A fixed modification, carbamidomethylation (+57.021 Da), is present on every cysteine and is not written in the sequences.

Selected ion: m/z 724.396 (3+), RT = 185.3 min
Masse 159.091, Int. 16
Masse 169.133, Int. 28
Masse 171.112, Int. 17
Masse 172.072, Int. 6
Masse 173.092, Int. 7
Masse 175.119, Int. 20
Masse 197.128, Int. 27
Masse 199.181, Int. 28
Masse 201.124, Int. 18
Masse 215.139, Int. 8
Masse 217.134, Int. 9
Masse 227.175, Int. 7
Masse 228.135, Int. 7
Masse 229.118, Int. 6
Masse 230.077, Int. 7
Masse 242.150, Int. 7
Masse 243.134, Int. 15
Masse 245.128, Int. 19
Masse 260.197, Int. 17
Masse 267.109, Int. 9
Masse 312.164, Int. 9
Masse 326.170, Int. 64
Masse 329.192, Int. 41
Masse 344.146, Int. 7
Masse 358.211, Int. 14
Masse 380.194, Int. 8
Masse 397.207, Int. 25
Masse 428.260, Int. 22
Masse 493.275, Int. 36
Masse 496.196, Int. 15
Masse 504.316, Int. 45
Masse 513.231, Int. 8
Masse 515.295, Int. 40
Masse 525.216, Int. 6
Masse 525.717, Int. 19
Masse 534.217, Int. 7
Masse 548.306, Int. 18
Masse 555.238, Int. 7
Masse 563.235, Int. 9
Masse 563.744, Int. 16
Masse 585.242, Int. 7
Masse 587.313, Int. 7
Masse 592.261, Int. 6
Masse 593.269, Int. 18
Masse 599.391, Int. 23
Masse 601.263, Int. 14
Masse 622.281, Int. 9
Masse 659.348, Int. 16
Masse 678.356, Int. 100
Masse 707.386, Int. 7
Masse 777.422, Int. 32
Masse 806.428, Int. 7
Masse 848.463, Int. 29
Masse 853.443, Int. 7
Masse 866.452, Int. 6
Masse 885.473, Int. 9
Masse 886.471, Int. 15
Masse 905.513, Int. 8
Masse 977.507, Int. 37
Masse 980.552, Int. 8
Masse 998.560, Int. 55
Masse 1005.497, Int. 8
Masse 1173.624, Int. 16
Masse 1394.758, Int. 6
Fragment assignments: y1 (175.12), y3 (329.19), y4 (428.26), y5 (515.30), y6 (678.36), y7 (777.42), y8 (848.46), y9 (977.51), y11 (1173.62), y11²⁺ (587.31), b7 (885.47), b8 (998.56), b9²⁺ (548.31), b12 (1394.76), y3-NH3 (312.16), b8-H2O (980.55), a2 (243.13), internal-PV-CO (169.13), internal-AV (171.11), internal-PV (197.13), internal-LL-CO (199.18), internal-VE-CO (201.12), internal-PF-CO (217.13), internal-LL (227.18), internal-VE (229.12), internal-PF (245.13), internal-PVE (326.17), internal-PFL (358.21), internal-PVEA (397.21)
Leading candidate: [Acetyl]-DLEKPFLLPVEAVYSVPGR (secure, 98%)
Modified residues: acetylation on the N-terminus | Molecular formula: C102H159N23O29 | Calculated monoisotopic mass: 2170.1674 Da | Explained intensity: 63% | Taxon: Homo sapiens | Observed mass: 2170.166 Da

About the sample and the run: Material from Homo sapiens was analysed. Recorded for this sample: material: cultured cells; medium: RPMI 1640 with 10% fetal calf serum. enzyme=trypsin. For these spectra the fragmentation method was HCD.